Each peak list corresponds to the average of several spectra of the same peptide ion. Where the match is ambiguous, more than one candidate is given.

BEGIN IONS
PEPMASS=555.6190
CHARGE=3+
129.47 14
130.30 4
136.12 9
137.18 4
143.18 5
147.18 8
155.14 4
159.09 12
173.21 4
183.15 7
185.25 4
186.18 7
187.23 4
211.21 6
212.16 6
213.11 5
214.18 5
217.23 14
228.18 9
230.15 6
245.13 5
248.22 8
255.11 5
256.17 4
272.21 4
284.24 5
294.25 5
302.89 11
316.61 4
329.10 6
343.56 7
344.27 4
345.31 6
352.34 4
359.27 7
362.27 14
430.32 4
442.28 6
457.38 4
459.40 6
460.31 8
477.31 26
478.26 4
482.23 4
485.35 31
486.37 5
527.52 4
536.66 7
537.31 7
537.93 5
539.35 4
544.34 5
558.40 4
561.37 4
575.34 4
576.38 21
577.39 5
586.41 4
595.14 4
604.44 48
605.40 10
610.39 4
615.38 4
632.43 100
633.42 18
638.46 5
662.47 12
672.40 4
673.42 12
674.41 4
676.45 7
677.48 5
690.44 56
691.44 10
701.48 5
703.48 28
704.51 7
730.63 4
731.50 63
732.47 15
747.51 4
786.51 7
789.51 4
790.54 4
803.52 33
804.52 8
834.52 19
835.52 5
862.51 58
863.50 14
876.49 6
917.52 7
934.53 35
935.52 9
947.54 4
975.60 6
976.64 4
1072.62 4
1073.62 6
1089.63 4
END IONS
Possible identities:
1) DRVNFVMLNVDNTK (0.99)
Theoretical neutral mass: 1663.8352 Da; Explained intensity: 65%; Bonds covered: 11 of 13; Residues whose order the peaks leave open: D1-R2, V3-N4
What each peak is:
m/z 147.18: y1
m/z 248.22: y2
m/z 362.27: y3
m/z 477.31: y4
m/z 576.38: y5
m/z 690.44: y6
m/z 803.52: y7
m/z 934.53: y8
m/z 272.21: b2
m/z 485.35: b4
m/z 632.43: b5
m/z 731.50: b6
m/z 862.51: b7
m/z 975.60: b8
m/z 1089.63: b9
m/z 344.27: y3-H2O
m/z 460.31: y4-NH3
m/z 558.40: y5-H2O
m/z 672.40: y6-H2O
m/z 673.42: y6-NH3
m/z 615.38: b5-NH3
m/z 604.44: a5
m/z 703.48: a6
m/z 834.52: a7
m/z 478.26: y4 isotope
m/z 486.37: b4 isotope
m/z 577.39: y5 isotope
m/z 633.42: b5 isotope
m/z 674.41: y6-NH3 isotope
m/z 691.44: y6 isotope
m/z 732.47: b6 isotope
m/z 804.52: y7 isotope
m/z 863.50: b7 isotope
m/z 935.52: y8 isotope
m/z 976.64: b8 isotope

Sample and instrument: Taxonomy: Zea mays. Note that fragmentation was by HCD. Fragments were measured at unit resolution, so match them within 0.5 m/z.